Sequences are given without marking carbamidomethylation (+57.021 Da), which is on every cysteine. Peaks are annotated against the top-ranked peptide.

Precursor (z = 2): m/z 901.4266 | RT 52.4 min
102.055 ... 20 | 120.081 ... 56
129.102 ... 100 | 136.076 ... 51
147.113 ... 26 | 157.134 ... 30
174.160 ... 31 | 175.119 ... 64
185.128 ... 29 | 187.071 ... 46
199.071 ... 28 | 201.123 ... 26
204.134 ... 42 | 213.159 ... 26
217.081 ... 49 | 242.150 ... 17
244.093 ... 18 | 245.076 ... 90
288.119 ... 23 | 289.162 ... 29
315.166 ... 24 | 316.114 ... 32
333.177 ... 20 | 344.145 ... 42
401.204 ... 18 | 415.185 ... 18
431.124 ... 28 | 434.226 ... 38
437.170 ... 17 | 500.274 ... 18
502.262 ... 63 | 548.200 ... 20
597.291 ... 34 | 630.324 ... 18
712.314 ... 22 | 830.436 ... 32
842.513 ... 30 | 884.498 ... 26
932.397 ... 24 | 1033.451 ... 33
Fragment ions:
147.113 y1
204.134 y2
333.177 y3
434.226 y4
597.291 y5
712.314 y6
932.397 y8
1033.451 y9
185.128 b2
129.102 y1-H2O
315.166 y3-H2O
157.134 a2
288.119 int. TEG
316.114 int. AN(+0.98)E
344.145 int. N(+0.98)EV
415.185 int. AN(+0.98)EV
102.055 imm. E
136.076 imm. Y
Candidate sequences:
* IAN(+0.98)EVLQTGYDYTEGK | very likely
* IANEVLQ(+0.98)TGYDYTEGK | long shot
The fragments leave the site open.
Elemental formula: C79H120N18O30
Monoisotopic mass: 1800.8418 Da
Precursor error: -1.7 ppm
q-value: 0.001
From protein: ATP synthase subunit gamma, mitochondrial (ATPsyngamma, O01666)
Species: Drosophila melanogaster

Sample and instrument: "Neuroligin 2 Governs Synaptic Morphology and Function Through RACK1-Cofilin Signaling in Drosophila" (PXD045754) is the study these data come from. The sample under study is from Drosophila melanogaster. The sample: extract: affinity pull-down. Enzyme: trypsin. Acquisition: HCD on Q Exactive.